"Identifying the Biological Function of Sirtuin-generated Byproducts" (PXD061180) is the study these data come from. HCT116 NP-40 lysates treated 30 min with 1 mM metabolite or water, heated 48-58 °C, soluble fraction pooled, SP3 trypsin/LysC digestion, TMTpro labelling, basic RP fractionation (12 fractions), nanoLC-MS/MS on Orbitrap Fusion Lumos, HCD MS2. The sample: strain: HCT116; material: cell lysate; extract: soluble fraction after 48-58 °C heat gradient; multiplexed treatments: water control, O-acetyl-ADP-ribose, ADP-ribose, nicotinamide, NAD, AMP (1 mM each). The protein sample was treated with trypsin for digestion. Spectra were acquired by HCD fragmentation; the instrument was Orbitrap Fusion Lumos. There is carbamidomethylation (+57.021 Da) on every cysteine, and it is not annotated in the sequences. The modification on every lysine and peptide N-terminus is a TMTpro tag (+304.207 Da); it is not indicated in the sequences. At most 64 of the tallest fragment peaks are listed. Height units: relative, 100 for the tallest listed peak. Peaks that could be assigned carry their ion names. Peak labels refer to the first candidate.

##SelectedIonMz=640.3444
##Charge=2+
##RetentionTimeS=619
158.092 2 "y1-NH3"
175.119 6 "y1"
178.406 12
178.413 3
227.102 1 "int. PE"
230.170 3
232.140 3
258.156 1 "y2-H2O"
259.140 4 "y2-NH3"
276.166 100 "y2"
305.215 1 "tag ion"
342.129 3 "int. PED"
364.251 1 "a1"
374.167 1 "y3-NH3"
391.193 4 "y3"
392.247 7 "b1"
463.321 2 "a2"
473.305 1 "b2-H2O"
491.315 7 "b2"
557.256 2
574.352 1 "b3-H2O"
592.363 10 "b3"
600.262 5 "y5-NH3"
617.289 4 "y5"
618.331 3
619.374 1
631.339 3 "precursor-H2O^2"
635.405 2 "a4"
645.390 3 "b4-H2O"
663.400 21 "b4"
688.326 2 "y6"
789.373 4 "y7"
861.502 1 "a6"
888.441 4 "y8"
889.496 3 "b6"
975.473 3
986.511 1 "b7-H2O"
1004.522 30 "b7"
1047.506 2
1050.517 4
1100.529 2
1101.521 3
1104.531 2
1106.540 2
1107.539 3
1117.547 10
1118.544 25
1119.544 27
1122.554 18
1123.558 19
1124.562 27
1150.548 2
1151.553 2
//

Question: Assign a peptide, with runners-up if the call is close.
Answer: SVTAPEDTR, 99%

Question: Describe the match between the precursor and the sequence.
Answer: Theory gives m/z 640.3443; the error is then +0.2 ppm.

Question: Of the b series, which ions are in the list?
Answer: b1, b2, b3, b4, b6 and b7.

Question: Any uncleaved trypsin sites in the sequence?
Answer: Zero missed sites.